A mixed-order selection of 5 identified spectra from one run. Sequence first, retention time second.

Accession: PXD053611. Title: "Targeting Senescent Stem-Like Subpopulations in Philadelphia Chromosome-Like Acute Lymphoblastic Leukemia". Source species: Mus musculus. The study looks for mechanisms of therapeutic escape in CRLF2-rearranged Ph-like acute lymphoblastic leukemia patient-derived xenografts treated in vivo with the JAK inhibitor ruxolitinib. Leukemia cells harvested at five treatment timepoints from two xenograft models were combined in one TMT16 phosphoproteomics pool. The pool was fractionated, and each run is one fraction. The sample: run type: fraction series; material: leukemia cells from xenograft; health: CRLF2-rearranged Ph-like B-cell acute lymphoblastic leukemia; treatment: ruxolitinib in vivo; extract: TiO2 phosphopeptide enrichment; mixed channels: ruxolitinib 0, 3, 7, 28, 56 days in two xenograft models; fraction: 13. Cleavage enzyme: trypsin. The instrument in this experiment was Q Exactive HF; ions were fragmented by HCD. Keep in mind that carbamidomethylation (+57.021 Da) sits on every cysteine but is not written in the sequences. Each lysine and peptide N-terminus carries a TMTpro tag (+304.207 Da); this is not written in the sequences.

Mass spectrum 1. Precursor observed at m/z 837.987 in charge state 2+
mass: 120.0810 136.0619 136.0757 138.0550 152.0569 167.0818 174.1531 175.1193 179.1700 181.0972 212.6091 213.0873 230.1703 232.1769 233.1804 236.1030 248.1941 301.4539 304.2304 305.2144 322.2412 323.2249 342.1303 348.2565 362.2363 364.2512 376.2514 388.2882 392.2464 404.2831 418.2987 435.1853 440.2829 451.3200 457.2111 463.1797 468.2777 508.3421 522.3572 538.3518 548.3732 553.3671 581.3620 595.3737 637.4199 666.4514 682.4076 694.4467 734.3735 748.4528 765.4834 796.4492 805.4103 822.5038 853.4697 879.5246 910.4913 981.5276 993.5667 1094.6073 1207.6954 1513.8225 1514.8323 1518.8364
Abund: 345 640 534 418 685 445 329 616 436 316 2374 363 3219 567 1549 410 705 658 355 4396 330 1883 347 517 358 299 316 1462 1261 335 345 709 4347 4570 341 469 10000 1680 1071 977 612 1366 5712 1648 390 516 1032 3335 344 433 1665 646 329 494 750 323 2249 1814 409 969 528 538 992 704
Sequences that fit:
1) YILAGGNSSGK, very strong
Peaks accounted for: 468.2777 is b1 | 581.3620 is b2 | 451.3200 is y1 | 305.2144 is tag ion | 440.2829 is a1 | 694.4467 is b3 | 910.4913 is y7 | 981.5276 is y8 | 508.3421 is y2 | 765.4834 is b4 | 595.3737 is y3 | 553.3671 is a2 | 682.4076 is y4 | 1094.6073 is y9 | 853.4697 is y6 | 796.4492 is y5 | 136.0757 is imm. Y | 1207.6954 is y10 | 666.4514 is a3 | 822.5038 is b5 | 993.5667 is b7 | 879.5246 is b6
RT (min): 59.3

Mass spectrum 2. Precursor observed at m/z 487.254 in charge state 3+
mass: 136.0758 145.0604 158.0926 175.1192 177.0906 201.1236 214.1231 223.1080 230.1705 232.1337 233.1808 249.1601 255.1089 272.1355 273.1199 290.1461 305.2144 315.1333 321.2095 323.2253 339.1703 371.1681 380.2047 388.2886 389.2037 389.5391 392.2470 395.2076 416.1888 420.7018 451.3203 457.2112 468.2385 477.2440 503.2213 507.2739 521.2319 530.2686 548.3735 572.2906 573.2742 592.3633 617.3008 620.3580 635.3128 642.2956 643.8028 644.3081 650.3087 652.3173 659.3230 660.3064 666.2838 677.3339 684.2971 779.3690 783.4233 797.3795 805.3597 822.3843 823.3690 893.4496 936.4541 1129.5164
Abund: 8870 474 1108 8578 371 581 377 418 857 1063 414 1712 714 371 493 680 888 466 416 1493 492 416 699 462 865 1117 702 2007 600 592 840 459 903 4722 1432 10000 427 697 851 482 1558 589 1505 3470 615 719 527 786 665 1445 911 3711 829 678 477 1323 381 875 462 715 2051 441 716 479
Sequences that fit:
1) SDLYSSGRDR, very strong
Peaks accounted for: 507.2739 is b2 | 136.0758 is imm. Y | 175.1192 is y1 | 477.2440 is y8²⁺ | 660.3064 is y6-NH3 | 620.3580 is b3 | 823.3690 is y7-NH3 | 573.2742 is y5-NH3 | 158.0926 is y1-NH3 | 659.3230 is y6-H2O | 468.2385 is y8-H2O²⁺ | 305.2144 is tag ion | 936.4541 is y8-NH3 | 822.3843 is y7-H2O | 392.2470 is b1 | 290.1461 is y2 | 677.3339 is y6 | 416.1888 is int. SGRD | 420.7018 is y7²⁺ | 592.3633 is a3 | 273.1199 is y2-NH3 | 339.1703 is y6²⁺ | 572.2906 is y5-H2O | 145.0604 is int. SG | 783.4233 is b4 | 272.1355 is y2-H2O
RT (min): 21.1

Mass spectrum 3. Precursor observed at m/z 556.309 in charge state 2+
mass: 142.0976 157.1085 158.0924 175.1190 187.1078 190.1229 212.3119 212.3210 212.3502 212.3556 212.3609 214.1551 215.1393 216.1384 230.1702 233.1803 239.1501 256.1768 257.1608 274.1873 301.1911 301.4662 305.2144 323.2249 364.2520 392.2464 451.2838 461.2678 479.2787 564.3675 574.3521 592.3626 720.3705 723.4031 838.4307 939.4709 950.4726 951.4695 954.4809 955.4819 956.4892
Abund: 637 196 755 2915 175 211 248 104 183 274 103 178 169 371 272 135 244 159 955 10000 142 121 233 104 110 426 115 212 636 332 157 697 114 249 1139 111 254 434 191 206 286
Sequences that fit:
1) SSIMDVR, very strong
Peaks accounted for: 274.1873 is y2 | 175.1190 is y1 | 838.4307 is b5 | 257.1608 is y2-NH3 | 158.0924 is y1-NH3 | 592.3626 is b3 | 479.2787 is b2 | 392.2464 is b1 | 564.3675 is a3 | 723.4031 is b4 | 305.2144 is tag ion | 461.2678 is b2-H2O | 157.1085 is y1-H2O | 256.1768 is y2-H2O | 574.3521 is b3-H2O | 451.2838 is a2 | 720.3705 is y6 | 364.2520 is a1
RT (min): 42.9

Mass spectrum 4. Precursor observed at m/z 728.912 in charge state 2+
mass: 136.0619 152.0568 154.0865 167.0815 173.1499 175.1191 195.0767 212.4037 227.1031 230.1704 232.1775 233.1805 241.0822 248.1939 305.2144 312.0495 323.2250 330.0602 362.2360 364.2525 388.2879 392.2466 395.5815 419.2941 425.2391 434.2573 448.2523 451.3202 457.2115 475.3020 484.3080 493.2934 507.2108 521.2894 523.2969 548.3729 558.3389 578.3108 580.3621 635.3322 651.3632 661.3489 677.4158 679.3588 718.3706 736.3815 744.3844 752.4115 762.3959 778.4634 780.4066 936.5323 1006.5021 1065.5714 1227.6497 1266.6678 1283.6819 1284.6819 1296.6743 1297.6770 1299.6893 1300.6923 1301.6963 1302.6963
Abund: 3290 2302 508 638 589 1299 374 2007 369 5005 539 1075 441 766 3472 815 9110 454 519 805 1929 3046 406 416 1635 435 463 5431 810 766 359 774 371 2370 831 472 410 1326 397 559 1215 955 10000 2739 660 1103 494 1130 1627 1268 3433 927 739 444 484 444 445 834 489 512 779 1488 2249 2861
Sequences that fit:
1) SEGTTPEK, very strong
Peaks accounted for: 677.4158 is y3 | 451.3202 is y1 | 305.2144 is tag ion | 780.4066 is b5 | 392.2466 is b1 | 679.3588 is b4 | 521.2894 is b2 | 762.3959 is b5-H2O | 578.3108 is b3 | 778.4634 is y4 | 651.3632 is a4 | 752.4115 is a5 | 661.3489 is b4-H2O | 936.5323 is y6 | 364.2525 is a1 | 493.2934 is a2 | 1006.5021 is b7 | 1065.5714 is y7 | 580.3621 is y2
RT (min): 21.1

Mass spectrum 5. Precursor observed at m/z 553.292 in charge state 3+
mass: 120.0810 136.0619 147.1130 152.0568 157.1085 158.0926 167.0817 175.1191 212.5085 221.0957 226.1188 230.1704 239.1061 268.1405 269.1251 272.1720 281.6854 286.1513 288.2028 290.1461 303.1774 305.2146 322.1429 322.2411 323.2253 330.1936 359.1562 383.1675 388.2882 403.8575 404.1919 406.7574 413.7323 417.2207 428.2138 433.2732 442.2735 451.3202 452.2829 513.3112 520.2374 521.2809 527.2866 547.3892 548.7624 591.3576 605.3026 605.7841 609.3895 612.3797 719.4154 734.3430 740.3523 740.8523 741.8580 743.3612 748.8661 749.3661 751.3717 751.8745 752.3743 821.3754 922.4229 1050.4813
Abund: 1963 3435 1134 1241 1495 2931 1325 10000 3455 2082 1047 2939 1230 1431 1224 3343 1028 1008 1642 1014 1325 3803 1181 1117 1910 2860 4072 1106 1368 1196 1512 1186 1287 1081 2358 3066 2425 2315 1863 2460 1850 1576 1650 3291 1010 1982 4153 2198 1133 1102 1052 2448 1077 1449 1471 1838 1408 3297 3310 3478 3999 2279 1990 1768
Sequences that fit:
1) FRQTSESTNQR, very strong
Peaks accounted for: 175.1191 is y1 | 605.3026 is y5 | 305.2146 is tag ion | 158.0926 is y1-NH3 | 734.3430 is y6 | 821.3754 is y7 | 922.4229 is y8 | 591.3576 is b2-NH3 | 120.0810 is imm. F | 452.2829 is b1 | 1050.4813 is y9 | 527.2866 is b6²⁺ | 157.1085 is y1-H2O | 303.1774 is y2 | 417.2207 is y3 | 719.4154 is b3-NH3 | 286.1513 is y2-NH3
RT (min): 18.4